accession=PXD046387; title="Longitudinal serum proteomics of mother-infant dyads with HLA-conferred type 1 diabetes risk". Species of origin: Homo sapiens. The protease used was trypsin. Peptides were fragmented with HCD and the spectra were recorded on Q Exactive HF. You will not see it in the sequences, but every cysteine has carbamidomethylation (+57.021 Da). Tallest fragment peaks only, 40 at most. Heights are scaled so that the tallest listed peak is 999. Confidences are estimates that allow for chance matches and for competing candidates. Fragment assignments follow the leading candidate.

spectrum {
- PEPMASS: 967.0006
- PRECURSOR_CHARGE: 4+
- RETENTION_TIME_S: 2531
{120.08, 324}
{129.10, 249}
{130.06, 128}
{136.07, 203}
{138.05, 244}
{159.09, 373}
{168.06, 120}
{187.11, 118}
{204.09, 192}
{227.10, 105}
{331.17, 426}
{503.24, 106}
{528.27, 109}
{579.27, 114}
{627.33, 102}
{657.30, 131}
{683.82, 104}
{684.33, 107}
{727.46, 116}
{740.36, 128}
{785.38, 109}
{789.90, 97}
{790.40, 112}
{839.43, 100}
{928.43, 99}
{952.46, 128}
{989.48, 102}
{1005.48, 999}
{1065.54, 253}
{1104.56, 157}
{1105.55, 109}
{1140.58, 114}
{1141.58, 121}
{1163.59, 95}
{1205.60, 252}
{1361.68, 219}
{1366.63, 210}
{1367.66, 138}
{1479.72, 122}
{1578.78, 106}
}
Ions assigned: 120.08 -> Imm-F | 129.10 -> y1-H2O | 136.07 -> Imm-Y | 159.09 -> Imm-W | 227.10 -> internal PE | 331.17 -> y2-H2O | 503.24 -> y8 2+ | 579.27 -> y4 | 657.30 -> internal PDTITE | 683.82 -> b10 2+ | 740.36 -> b11 2+ | 789.90 -> b12 2+ | 790.40 -> b12 2+ M+1 | 839.43 -> b13 2+ | 952.46 -> b7 | 989.48 -> b16 2+ | 1005.48 -> y8 | 1065.54 -> b8 | 1104.56 -> y9 | 1205.60 -> y10 | 1361.68 -> y12 | 1366.63 -> b10 | 1479.72 -> b11 | 1578.78 -> b12
Rank 1: KYFPETWIWDLVVVNSAGVAEVGVTVPDTITEW[Oxidation]K
Assignment confidence: 40%
Lower-ranked matches: nothing close